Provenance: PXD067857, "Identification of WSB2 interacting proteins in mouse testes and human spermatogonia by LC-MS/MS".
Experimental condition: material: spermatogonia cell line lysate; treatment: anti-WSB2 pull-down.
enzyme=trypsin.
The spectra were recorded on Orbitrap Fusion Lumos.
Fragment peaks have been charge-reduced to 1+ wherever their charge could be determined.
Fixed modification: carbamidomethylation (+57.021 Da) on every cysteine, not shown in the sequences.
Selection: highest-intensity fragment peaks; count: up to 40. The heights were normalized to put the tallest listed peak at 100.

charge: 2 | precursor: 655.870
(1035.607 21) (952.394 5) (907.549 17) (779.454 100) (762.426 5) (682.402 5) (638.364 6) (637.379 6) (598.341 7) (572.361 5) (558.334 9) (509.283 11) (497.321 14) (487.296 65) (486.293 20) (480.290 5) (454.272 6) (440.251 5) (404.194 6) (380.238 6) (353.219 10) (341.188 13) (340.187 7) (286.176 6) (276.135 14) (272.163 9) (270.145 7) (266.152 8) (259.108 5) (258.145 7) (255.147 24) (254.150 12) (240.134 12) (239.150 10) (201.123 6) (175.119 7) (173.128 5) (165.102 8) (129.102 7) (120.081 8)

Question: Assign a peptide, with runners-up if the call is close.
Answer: FQQKPGQPPKR (confident, 99%)

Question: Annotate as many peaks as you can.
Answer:
m/z 779.454: y7
m/z 1035.607: y9
m/z 907.549: y8
m/z 497.321: y4
m/z 276.135: b2
m/z 120.081: immonium F
m/z 175.119: y1
m/z 404.194: b3
m/z 480.290: y4-NH3
m/z 682.402: y6
m/z 762.426: y7-NH3
m/z 259.108: b2-NH3